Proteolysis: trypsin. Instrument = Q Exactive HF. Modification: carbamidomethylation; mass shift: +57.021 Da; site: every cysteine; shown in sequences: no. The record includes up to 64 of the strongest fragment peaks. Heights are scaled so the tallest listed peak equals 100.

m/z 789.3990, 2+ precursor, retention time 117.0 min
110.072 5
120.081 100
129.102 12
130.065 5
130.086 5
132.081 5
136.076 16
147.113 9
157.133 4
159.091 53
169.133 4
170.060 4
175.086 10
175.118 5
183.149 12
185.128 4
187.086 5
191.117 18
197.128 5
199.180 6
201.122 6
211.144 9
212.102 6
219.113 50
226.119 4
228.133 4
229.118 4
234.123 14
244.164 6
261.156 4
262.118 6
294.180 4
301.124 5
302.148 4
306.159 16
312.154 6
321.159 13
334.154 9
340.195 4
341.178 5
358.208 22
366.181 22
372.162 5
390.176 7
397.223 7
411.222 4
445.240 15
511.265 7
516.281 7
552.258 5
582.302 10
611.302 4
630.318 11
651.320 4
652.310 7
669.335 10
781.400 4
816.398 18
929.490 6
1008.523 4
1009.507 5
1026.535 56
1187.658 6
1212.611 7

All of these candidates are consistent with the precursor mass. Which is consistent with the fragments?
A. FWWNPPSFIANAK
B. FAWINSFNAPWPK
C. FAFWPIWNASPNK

Answer: C

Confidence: 0.99
Labelled peaks: 120.081 (immonium F), 129.102 (y1-18), 130.086 (y1-17), 147.113 (y1), 159.091 (immonium W), 183.149 (int PI-28), 191.117 (a2), 211.144 (int PI), 212.102 (int PN), 219.113 (b2), 261.156 (y2), 306.159 (int FW-28), 334.154 (int FW), 340.195 (y3-18), 341.178 (y3-17), 358.208 (y3), 366.181 (b3), 397.223 (int WPI), 445.240 (y4), 511.265 (int PIWN), 516.281 (y5), 552.258 (b4), 582.302 (int PIWNA), 630.318 (y6), 669.335 (int PIWNAS), 816.398 (y7), 929.490 (y8), 1008.523 (y9-18), 1009.507 (y9-17), 1026.535 (y9), 1212.611 (y10)